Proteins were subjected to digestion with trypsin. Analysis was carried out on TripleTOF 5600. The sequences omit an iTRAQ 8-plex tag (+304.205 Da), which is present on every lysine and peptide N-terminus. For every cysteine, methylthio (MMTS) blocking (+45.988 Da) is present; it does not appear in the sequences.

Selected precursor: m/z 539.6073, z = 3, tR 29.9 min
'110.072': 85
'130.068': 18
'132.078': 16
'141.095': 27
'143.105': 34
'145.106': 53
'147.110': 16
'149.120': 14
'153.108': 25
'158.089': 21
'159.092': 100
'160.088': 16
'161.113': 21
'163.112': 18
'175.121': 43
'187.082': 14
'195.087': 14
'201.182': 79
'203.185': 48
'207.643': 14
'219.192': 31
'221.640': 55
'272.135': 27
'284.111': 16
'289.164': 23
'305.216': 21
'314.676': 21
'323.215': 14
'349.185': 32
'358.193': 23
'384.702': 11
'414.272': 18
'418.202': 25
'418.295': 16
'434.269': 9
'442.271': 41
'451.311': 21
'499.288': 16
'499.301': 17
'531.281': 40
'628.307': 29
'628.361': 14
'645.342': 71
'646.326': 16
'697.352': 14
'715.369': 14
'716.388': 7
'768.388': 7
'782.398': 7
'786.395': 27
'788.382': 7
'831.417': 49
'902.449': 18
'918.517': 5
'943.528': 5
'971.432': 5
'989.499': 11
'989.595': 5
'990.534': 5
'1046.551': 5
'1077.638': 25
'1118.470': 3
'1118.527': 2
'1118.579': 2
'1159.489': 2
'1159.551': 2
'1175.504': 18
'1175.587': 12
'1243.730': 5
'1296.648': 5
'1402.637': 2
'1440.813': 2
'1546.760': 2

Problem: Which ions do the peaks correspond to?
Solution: immonium H (110.07), immonium W (159.09), y1 (175.12), b1^2 (221.64), y2-NH3 (272.14), y2 (289.16), whole tag (305.22), b3^2 (314.68), b4-H2O^2 (349.19), b4^2 (358.19), b5-H2O^2 (384.70), a1 (414.27), y3 (418.20), b1 (442.27), b2 (499.29), y4 (531.28), y5-NH3 (628.31), y5 (645.34), b4-H2O (697.35), b4 (715.37), b5-H2O (768.39), b5 (786.40), y6 (831.42), y7 (902.45), y8 (989.50), y9 (1118.53)

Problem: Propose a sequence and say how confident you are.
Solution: HGESAWNLENR
P(correct): 0.99

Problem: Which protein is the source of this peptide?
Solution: Phosphoglycerate mutase 1 (PGAM1, P18669), residues 11 to 21.